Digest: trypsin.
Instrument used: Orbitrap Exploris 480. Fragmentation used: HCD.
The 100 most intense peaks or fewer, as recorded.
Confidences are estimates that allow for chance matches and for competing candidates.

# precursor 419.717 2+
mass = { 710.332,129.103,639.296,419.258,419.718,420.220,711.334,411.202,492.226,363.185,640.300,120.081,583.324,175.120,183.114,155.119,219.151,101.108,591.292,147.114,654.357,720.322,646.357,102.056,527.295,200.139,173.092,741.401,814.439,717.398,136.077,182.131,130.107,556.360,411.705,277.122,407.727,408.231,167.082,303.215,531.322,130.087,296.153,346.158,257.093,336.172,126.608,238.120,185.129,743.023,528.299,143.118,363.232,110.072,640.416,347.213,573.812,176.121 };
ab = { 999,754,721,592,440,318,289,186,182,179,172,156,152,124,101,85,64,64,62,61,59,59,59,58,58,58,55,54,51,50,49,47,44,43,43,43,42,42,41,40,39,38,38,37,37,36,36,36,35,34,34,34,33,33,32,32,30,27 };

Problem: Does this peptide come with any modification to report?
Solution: No, none to report.

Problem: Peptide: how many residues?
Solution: Residues: 7.

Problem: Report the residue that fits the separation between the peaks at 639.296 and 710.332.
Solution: Spacing 71.036 -> alanine (A), residue mass 71.037.

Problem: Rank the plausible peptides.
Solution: KAFEMGR, probability 0.99

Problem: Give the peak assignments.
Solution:
175.120	y1
363.185	y3
492.226	y4
639.296	y5
710.332	y6
200.139	b2
347.213	b3
346.158	y3-NH3
182.131	b2-H2O
183.114	b2-NH3
101.108	a1
411.202	p-NH3^2+
419.718	p^2+
277.122	internal FE
102.056	immonium E
120.081	immonium F
411.705	p-NH3^2+ 13C
420.220	p^2+ 13C
640.300	y5 13C
711.334	y6 13C